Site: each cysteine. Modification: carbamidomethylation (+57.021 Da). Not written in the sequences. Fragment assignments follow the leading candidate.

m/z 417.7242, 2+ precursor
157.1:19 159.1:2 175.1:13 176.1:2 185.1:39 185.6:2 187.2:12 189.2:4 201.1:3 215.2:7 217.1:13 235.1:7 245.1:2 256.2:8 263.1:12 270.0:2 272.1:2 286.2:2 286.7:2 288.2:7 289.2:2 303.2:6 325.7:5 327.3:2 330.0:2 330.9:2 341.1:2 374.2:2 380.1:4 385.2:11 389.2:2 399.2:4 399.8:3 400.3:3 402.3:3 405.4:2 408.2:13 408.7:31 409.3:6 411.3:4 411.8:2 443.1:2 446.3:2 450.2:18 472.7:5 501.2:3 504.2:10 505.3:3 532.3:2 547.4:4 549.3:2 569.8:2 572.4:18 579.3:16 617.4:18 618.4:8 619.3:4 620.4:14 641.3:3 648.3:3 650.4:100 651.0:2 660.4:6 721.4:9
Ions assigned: 175.1 = y1; 303.2 = y2; 450.2 = y3; 579.3 = y4; 650.4 = y5; 325.7 = y5 2+; 721.4 = y6; 185.1 = b2; 256.2 = b3; 385.2 = b4; 532.3 = b5; 660.4 = b6; 286.2 = y2-NH3; 157.1 = a2 or y1-H2O; 408.7 = precursor-H2O 2+
Leading candidate: LAAEFQR
Confidence: 99%
PTMs: none
Calculated monoisotopic mass: 833.4396 Da
Precursor mass error: -6.8 ppm
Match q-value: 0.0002
From protein: RNA helicase (AB1Y20_004326, A0AB34IXT6)
Residues: 272-278
Species: Prymnesium parvum
Measured neutral mass: 833.434 Da
Residues whose order the peaks leave open: none

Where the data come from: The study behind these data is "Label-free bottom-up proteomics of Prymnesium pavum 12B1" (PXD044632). Sample from Prymnesium parvum. Sample conditions: strain: 12B1; material: lyophilized cell pellet; extract: tryptic peptides (urea/SDS lysate). Digestion enzyme: trypsin. MS instrument: Orbitrap Fusion | fragmentation: CID. Expect fragment mass errors of up to 0.5 m/z.